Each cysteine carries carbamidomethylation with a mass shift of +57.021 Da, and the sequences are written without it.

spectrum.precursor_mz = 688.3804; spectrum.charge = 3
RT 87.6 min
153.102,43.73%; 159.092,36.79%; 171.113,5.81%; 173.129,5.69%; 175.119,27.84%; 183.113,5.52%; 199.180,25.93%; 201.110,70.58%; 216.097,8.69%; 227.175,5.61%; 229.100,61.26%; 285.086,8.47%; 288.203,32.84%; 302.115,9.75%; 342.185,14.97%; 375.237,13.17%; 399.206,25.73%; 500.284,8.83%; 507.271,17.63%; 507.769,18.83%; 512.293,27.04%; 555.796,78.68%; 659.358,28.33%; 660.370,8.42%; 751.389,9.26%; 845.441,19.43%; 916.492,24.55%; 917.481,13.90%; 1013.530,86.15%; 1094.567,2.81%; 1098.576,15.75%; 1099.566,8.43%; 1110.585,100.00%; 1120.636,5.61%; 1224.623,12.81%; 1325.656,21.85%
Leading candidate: ILPMIGITNPPAWFHSLR
Estimated probability: 99%
Molecular formula: C98H151N25O22S | Calculated mass: 2062.1186 Da | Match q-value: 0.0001 | Stretches of unproven order: P3-T8, P11-A12
Peak labels:
  159.092 immonium W
  171.113 int IG
  175.119 y(1)
  199.180 a(2)
  216.097 int TN
  227.175 b(2)
  229.100 int PM
  288.203 y(2)
  342.185 int LPM
  375.237 y(3)
  399.206 int PMIG
  507.271 y(8)(2+)
  507.769 y(8)(2+) 13C
  512.293 y(4)
  555.796 y(9)(2+)
  659.358 y(5)
  845.441 y(6)
  1013.530 y(8)
  1110.585 y(9)
  1224.623 y(10)

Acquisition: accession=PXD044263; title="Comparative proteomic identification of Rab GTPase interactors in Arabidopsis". The sample was taken from Arabidopsis thaliana. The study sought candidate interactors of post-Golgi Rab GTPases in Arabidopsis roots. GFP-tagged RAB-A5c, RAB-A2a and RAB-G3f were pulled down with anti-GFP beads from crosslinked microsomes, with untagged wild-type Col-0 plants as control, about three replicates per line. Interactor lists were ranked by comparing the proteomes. The sample: strain: Col-0; material: roots; treatment: naphthyl acetic acid; dose: 5 µM; time: 3 days after treatment (17 days growth); medium: 0.3x Murashige and Skoog, 1% sucrose, liquid; extract: anti-GFP co-immunoprecipitation of crosslinked microsomes. Protein cleavage by trypsin. Acquisition instrument: Q Exactive.